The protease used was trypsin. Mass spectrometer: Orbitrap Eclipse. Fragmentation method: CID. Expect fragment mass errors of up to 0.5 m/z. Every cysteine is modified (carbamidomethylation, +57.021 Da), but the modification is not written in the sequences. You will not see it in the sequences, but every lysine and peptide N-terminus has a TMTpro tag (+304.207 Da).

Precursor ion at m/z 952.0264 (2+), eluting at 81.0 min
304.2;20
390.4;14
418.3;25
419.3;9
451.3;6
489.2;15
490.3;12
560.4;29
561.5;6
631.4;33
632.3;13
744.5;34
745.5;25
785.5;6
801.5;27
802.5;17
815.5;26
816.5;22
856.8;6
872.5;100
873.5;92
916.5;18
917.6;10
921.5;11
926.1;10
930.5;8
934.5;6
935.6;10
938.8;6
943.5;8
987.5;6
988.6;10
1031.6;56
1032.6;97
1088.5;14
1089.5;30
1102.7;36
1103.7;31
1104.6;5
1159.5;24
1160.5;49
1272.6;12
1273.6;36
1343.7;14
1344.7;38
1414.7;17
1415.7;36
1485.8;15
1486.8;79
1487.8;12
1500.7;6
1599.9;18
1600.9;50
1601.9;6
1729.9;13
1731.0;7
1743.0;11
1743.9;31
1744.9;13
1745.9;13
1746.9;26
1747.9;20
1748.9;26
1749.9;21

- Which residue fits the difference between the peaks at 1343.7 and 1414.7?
  For a gap of 71.0, the match is alanine (A), with residue mass 71.0.

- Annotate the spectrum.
  304.2 is y2+, 390.4 is a1+, 418.3 is b1+, 489.2 is b2+, 560.4 is b3+, 561.5 is b3+ isotope, 631.4 is b4+, 632.3 is b4+ isotope, 744.5 is b5+, 801.5 is y7+, 802.5 is y7+ isotope, 815.5 is b6+, 872.5 is y8+, 916.5 is b7+, 917.6 is b7+ isotope, 987.5 is y9+, 1031.6 is b8+, 1088.5 is y10+, 1102.7 is b9+, 1103.7 is b9+ isotope, 1159.5 is y11+, 1272.6 is y12+, 1343.7 is y13+, 1414.7 is y14+, 1485.8 is y15+, 1599.9 is b14+

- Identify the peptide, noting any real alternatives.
  LAAALATDAPLTADER (very strong)